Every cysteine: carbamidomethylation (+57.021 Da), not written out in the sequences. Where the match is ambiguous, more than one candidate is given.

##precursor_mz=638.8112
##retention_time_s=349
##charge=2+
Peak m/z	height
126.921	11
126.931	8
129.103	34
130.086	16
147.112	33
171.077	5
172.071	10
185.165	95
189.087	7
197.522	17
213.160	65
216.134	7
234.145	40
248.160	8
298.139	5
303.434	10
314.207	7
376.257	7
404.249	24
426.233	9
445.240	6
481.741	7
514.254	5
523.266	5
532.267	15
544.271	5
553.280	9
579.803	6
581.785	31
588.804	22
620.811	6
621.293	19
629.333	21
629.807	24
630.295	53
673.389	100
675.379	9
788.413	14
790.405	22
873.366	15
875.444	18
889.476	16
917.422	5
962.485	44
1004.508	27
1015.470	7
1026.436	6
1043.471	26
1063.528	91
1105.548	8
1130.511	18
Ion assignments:
y1	147.11
y2	234.15
y4	404.25
y6	675.38
y7	790.41
y8	889.48
y8(2+)	445.24
y9	1004.51
y10	1105.55
y10(2+)	553.28
y11(2+)	581.79
b2	172.07
b8	873.37
b10	1043.47
b11	1130.51
y1-H2O	129.10
y1-NH3	130.09
y2-H2O	216.13
y10-H2O(2+)	544.27
b10-NH3	1026.44
prec-H2O(2+)	629.81
prec-NH3(2+)	630.30
Call: NGTDVDRDGLSK
Certainty: 99%
Modifications: none | Mass error: +1.8 ppm | Matched intensity: 41% | Bonds covered: 9 of 11 | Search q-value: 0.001 | Precursor neutral mass: 1275.608 Da
Another precursor seems to contribute: VLTSSDPAEKTK, charge 2, m/z 638.34; its peaks: b2 213.16, y2 248.16, b3 314.21, y3 376.26, y6 673.39, y7 788.41, y8 875.44, y9 962.49, y10 1063.53

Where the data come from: The protease used was trypsin. Tandem mass spectra were obtained by HCD.